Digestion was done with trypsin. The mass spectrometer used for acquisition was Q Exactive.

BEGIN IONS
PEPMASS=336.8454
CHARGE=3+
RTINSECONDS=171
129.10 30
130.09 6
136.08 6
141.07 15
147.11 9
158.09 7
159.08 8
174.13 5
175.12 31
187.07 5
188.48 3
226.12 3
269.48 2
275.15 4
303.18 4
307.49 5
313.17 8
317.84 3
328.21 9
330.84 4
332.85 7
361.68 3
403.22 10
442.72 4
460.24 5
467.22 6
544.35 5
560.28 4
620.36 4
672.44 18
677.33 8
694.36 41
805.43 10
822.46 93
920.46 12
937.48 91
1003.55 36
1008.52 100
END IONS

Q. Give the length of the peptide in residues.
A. 8 residues long.

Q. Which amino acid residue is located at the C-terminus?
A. Arginine (R).

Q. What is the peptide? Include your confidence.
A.
- ADKARYER: confident

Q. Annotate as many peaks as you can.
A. y1 = 175.12, y3 = 467.22, y5 = 694.36, y6 = 822.46, y7 = 937.48, y7(3+) = 313.17, b2 = 187.07, y1-17 = 158.09, y5-17 = 677.33, y6-17 = 805.43, y6-17(2+) = 403.22, y7-17 = 920.46, y7-18(2+) = 460.24, a2 = 159.08, prec-18(3+) = 330.84, prec = 1008.52, imm Y = 136.08